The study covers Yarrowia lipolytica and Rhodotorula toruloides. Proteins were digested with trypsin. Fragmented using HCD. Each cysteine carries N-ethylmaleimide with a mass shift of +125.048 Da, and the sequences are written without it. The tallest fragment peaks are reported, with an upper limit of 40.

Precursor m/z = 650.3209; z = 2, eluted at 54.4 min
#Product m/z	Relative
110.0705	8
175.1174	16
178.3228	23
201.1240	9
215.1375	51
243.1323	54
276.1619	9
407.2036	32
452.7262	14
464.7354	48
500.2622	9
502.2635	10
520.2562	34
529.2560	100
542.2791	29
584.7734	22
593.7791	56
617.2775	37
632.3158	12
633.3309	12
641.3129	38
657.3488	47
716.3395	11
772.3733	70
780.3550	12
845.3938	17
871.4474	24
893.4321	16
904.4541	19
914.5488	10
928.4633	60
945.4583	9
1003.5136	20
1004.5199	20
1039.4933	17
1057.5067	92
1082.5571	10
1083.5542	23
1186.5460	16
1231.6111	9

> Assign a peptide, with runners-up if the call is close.
1. LEEGVDHIMTR (very strong)

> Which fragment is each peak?
mz,ion
175.12,y1
276.16,y2
407.20,y3
657.35,y5
772.37,y6
871.45,y7
928.46,y8
464.74,y8^2
1057.51,y9
529.26,y9^2
1186.55,y10
593.78,y10^2
243.13,b2
780.36,b7
893.43,b8
1039.49,y9-H2O
520.26,y9-H2O^2
584.77,y10-H2O^2
215.14,a2
641.31,parent-H2O^2
110.07,imm. H

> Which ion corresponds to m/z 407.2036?
m/z 407.2036 = y3; the last 3 residues (MTR), charge 1+.

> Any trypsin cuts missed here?
Missed sites: 0.